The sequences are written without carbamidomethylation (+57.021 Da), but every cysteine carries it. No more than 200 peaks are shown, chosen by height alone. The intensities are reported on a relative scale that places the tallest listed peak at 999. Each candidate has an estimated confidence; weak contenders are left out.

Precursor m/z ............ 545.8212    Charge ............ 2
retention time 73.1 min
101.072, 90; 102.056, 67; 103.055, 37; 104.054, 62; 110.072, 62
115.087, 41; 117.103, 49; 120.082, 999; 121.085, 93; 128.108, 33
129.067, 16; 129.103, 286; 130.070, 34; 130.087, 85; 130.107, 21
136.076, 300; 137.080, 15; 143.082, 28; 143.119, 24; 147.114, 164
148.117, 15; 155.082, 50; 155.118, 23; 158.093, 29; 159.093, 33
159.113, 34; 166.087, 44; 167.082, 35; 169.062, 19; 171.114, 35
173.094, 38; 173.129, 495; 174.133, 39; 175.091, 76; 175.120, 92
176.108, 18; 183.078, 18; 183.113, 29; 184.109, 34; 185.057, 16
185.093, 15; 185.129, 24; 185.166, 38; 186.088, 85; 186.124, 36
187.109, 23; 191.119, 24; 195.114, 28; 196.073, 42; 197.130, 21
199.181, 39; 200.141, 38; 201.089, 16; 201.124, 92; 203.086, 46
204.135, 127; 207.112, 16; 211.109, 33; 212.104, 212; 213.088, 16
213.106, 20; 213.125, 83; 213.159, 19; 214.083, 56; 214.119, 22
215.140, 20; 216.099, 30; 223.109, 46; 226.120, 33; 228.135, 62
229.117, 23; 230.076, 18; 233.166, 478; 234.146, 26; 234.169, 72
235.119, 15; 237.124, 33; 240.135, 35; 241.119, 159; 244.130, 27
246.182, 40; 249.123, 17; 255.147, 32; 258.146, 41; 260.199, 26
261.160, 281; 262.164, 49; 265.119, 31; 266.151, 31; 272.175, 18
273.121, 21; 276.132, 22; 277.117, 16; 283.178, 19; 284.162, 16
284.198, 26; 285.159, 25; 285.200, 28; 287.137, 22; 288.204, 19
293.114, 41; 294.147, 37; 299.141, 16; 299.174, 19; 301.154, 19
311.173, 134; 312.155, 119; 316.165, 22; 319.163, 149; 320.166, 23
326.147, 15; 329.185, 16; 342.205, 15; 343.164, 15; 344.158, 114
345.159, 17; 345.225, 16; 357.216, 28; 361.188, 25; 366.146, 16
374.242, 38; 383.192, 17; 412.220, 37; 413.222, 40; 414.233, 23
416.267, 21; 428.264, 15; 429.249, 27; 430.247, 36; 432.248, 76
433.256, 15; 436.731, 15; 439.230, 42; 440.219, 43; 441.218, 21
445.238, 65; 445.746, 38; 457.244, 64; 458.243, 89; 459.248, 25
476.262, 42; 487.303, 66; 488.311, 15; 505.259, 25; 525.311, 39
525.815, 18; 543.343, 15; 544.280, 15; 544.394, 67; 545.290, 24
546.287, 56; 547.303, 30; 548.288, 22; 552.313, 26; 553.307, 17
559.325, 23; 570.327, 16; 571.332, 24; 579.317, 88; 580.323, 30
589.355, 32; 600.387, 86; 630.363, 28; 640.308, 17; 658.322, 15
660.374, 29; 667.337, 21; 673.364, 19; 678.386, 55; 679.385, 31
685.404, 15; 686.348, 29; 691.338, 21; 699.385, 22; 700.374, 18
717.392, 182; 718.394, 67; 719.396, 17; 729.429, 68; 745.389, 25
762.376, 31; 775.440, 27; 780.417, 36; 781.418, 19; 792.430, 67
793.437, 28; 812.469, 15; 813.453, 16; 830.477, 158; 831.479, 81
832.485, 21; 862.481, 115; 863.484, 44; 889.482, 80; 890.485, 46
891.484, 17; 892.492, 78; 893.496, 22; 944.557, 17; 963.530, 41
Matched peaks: 147.114 y(1), 559.325 y(5), 660.374 y(6), 261.160 b(2), 374.242 b(3), 717.392 b(7), 830.477 b(8), 129.103 y(1)-H2O, 130.087 y(1)-NH3, 244.130 y(2)-NH3, 357.216 y(3)-NH3, 699.385 b(7)-H2O, 700.374 b(7)-NH3, 812.469 b(8)-H2O, 813.453 b(8)-NH3, 233.166 a(2), 273.121 GTN internal, 284.198 LIG internal, 287.137 TNA internal, 299.174 NAI internal, 344.158 GTNA internal, 120.082 Imm-F, 121.085 Imm-F 13C, 130.107 y(1)-H2O 13C, 148.117 y(1) 13C, 234.169 a(2) 13C, 262.164 b(2) 13C, 345.159 GTNA internal 13C, 718.394 b(7) 13C, 719.396 b(7) 13C2, 831.479 b(8) 13C, 832.485 b(8) 13C2
Proposed sequence: FLIGTNAINK 0.99
Elemental formula: C50H83N13O14
Monoisotopic mass: 1089.6182 Da
Error: +8.8 ppm
Intensity explained: 33%
Protein: Ume1p (UME1, A0A1D8PRH3)
Position in protein: 119-128
Taxon: Candida albicans
Precursor neutral mass: 1089.628 Da
Residues the ladder does not order: F1-L2, N6-A7

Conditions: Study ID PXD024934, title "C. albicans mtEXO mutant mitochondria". Organism: Candida albicans. Sample details: material: isolated mitochondria; extract: FASP trypsin digest. For digestion, trypsin was used. For these measurements the instrument was LTQ Orbitrap Elite and fragmentation was done by HCD.